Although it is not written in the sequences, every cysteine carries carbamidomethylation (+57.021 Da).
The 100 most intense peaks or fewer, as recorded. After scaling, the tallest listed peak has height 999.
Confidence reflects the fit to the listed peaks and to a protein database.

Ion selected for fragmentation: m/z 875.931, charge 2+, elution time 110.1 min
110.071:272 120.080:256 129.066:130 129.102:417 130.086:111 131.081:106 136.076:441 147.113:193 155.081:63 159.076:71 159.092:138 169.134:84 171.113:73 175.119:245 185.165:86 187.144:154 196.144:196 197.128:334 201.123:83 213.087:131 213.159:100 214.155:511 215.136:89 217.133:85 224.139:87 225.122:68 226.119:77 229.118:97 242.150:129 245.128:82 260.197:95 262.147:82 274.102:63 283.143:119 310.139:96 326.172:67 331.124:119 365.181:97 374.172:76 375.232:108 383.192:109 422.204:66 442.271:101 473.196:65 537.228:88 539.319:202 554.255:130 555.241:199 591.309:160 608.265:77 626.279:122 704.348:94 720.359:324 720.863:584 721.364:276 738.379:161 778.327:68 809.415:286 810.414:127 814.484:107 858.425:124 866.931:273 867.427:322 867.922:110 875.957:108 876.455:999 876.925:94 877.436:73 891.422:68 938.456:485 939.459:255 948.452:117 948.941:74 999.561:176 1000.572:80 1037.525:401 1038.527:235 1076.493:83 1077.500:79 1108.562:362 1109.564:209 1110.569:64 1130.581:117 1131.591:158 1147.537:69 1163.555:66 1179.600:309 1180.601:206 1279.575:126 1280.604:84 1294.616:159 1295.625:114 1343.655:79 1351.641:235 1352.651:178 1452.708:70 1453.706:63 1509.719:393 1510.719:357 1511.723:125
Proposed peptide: QIGTGDAAVEAFSELSR (99%)
Mods: none
Elemental formula: C74H119N21O28
Calculated mass: 1749.8533 Da
Matched intensity: 53%
Bonds covered: 14 of 16
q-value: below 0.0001
From protein: Protein ELYS (Ahctf1, Q8CJF7)
Location: 1386-1402
Measured neutral mass: 1749.847 Da
Residues whose order the peaks leave open: Q1-I2, S13-E14
Ions assigned:
120.080 imm(F)
131.081 internal GT-CO
159.076 internal GT
171.113 internal IG
175.119 y(1)
201.123 internal LS
214.155 a(2)
224.139 b(2)-H2O
225.122 b(2)-NH3
229.118 internal VE
242.150 b(2)
245.128 y(2)-NH3
262.147 y(2)
274.102 internal TGD
331.124 internal GTGD
375.232 y(3)
383.192 b(4)-NH3
554.255 b(6)-H2O
555.241 b(6)-NH3
591.309 y(5)
626.279 b(7)-NH3
720.359 y(6)-H2O
721.364 y(6)-H2O iso1
738.379 y(6)
809.415 y(7)
810.414 y(7) iso1
866.931 prec-H2O²⁺
867.427 prec-NH3²⁺
867.922 prec-NH3²⁺ iso1
938.456 y(8)
939.459 y(8) iso1
1037.525 y(9)
1038.527 y(9) iso1
1108.562 y(10)
1109.564 y(10) iso1
1110.569 y(10) iso2
1179.600 y(11)
1180.601 y(11) iso1
1294.616 y(12)
1295.625 y(12) iso1
1351.641 y(13)
1352.651 y(13) iso1
1452.708 y(14)
1453.706 y(14) iso1
1509.719 y(15)
1510.719 y(15) iso1
1511.723 y(15) iso2

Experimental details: The specimen is from Mus musculus. The sample was digested using trypsin. Fragmentation: HCD; instrument: Orbitrap Exploris 480.